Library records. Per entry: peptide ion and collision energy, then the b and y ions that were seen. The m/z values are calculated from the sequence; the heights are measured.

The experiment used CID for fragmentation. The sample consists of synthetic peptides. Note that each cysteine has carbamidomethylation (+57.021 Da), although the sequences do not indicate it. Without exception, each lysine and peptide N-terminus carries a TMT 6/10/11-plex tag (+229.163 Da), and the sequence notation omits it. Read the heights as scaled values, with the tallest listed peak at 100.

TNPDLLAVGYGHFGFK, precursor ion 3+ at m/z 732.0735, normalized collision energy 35
331.218 / 4.0% = b1
376.276 / 33.0% = y1
432.750 / 21.0% = y5 2+
445.261 / 9.0% = b2
461.261 / 7.0% = y6 2+
523.344 / 21.0% = y2
542.314 / 2.0% = b3
542.792 / 10.0% = y7 2+
571.303 / 24.0% = y8 2+
580.366 / 100.0% = y3
620.837 / 19.0% = y9 2+
656.356 / 22.0% = y10 2+
657.341 / 43.0% = b4
712.898 / 16.0% = y11 2+
727.434 / 4.0% = y4
734.393 / 13.0% = b12 2+
769.440 / 18.0% = y12 2+
770.425 / 45.0% = b5
807.927 / 43.0% = b13 2+
826.954 / 2.0% = y13 2+
836.438 / 15.0% = b14 2+
864.493 / 19.0% = y5
875.480 / 11.0% = y14 2+
883.509 / 21.0% = b6
909.972 / 7.0% = b15 2+
921.514 / 31.0% = y6
932.501 / 4.0% = y15 2+
954.546 / 37.0% = b7
1053.614 / 26.0% = b8
1084.578 / 8.0% = y7
1110.636 / 16.0% = b9
1141.599 / 25.0% = y8
1240.668 / 5.0% = y9
1273.699 / 11.0% = b10
1311.705 / 5.0% = y10
1330.720 / 22.0% = b11
1424.789 / 1.0% = y11

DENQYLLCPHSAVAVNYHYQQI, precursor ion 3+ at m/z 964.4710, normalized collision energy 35
345.197 / 6.8% = b1
474.240 / 3.4% = b2
551.282 / 3.4% = y4
588.283 / 1.7% = b3
688.341 / 11.9% = y5
716.341 / 13.6% = b4
750.361 / 27.1% = b10 2+
765.378 / 10.2% = y13 2+
793.877 / 33.9% = b11 2+
813.905 / 18.6% = y14 2+
829.396 / 33.9% = b12 2+
851.405 / 11.9% = y6
879.405 / 100.0% = b5
893.920 / 8.5% = y15 2+
914.448 / 81.4% = b14 2+
950.462 / 5.1% = y16 2+
992.489 / 27.1% = b6
1007.004 / 6.8% = y17 2+
1021.004 / 28.8% = b16 2+
1064.516 / 10.2% = y8
1088.536 / 10.2% = y18 2+
1102.536 / 59.4% = b17 2+
1105.573 / 33.9% = b7
1135.553 / 23.7% = y9
1171.065 / 47.5% = b18 2+
1209.587 / 5.1% = y20 2+
1234.621 / 11.9% = y10
1252.597 / 35.6% = b19 2+
1265.603 / 47.5% = b8
1274.108 / 1.7% = y21 2+
1305.659 / 10.2% = y11
1316.626 / 15.3% = b20 2+
1392.691 / 13.6% = y12
1529.750 / 3.4% = y13
1626.802 / 8.5% = y14
1786.833 / 1.7% = y15

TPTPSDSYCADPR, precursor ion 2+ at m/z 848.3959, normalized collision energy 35
272.172 / 41.0% = y2
331.218 / 4.0% = b1
529.318 / 2.0% = b3
828.430 / 11.0% = b6
868.362 / 8.0% = y7
1167.474 / 2.0% = y10
1365.574 / 8.0% = y12
1424.620 / 100.0% = b11

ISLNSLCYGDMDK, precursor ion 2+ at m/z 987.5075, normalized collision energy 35
343.254 / 25.0% = b1
376.276 / 86.1% = y1
430.286 / 22.2% = b2
491.303 / 8.3% = y2
543.370 / 15.3% = b3
559.246 / 19.4% = y7 2+
622.343 / 88.9% = y3
657.413 / 30.6% = b4
659.304 / 2.8% = y9 2+
716.326 / 8.3% = y10 2+
737.370 / 11.1% = y4
744.445 / 26.4% = b5
794.392 / 31.9% = y5
816.384 / 1.4% = y12 2+
857.529 / 36.1% = b6
957.455 / 41.7% = y6
1017.560 / 26.4% = b7
1117.486 / 45.8% = y7
1180.623 / 22.2% = b8
1230.570 / 23.6% = y8
1237.645 / 11.1% = b9
1317.602 / 31.9% = y9
1352.672 / 100.0% = b10
1431.645 / 33.3% = y10
1483.712 / 6.9% = b11
1544.729 / 12.5% = y11
1598.739 / 97.2% = b12
1631.761 / 48.6% = y12

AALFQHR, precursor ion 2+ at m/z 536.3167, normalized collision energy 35
175.119 / 35.0% = y1
294.156 / 2.0% = y4 2+
301.207 / 23.0% = b1
312.178 / 7.0% = y2
350.698 / 1.0% = y5 2+
372.244 / 24.0% = b2
386.217 / 6.0% = y6 2+
440.236 / 13.0% = y3
449.261 / 16.0% = b6 2+
485.328 / 42.0% = b3
587.305 / 19.0% = y4
632.397 / 35.0% = b4
700.389 / 19.0% = y5
760.456 / 100.0% = b5
771.426 / 41.0% = y6
897.514 / 58.0% = b6

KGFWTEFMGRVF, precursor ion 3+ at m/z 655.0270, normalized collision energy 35
265.155 / 3.1% = y2
294.218 / 4.6% = b1 2+
322.728 / 7.7% = b2 2+
396.263 / 26.2% = b3 2+
443.218 / 1.5% = y7 2+
478.277 / 10.8% = y4
489.302 / 27.7% = b4 2+
539.826 / 26.2% = b5 2+
587.428 / 4.6% = b1
604.347 / 100.0% = b6 2+
609.318 / 16.9% = y5
677.882 / 63.1% = b7 2+
743.402 / 32.3% = b8 2+
756.386 / 38.5% = y6
771.913 / 21.5% = b9 2+
791.518 / 6.2% = b3
849.963 / 3.1% = b10 2+
885.429 / 18.5% = y7
899.497 / 3.1% = b11 2+
977.597 / 3.1% = b4
986.476 / 23.1% = y8
1172.556 / 9.2% = y9
1319.624 / 1.5% = y10
1376.646 / 4.6% = y11

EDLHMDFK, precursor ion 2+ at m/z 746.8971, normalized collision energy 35
359.213 / 8.0% = b1
376.276 / 8.0% = y1
453.739 / 1.0% = y5 2+
474.240 / 52.0% = b2
485.729 / 1.0% = b6 2+
523.344 / 100.0% = y2
559.263 / 2.0% = b7 2+
567.794 / 2.0% = y7 2+
587.324 / 18.0% = b3
638.371 / 16.0% = y3
724.383 / 19.0% = b4
769.412 / 18.0% = y4
855.423 / 7.0% = b5
906.471 / 17.0% = y5
970.450 / 77.0% = b6
1019.555 / 32.0% = y6
1117.519 / 5.0% = b7
1134.582 / 7.0% = y7

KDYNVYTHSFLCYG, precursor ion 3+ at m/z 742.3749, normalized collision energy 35
351.731 / 22.0% = b2 2+
399.133 / 14.6% = y3
490.284 / 4.9% = b4 2+
512.217 / 2.4% = y4
539.818 / 12.2% = b5 2+
587.428 / 2.4% = b1
621.350 / 24.4% = b6 2+
623.782 / 2.4% = y10 2+
659.286 / 4.9% = y5
671.874 / 22.0% = b7 2+
680.803 / 4.9% = y11 2+
702.455 / 9.8% = b2
783.919 / 39.0% = b9 2+
857.454 / 41.5% = b10 2+
883.377 / 4.9% = y7
913.996 / 100.0% = b11 2+
979.561 / 2.4% = b4
984.424 / 2.4% = y8
994.011 / 14.6% = b12 2+
1241.693 / 2.4% = b6
1342.741 / 2.4% = b7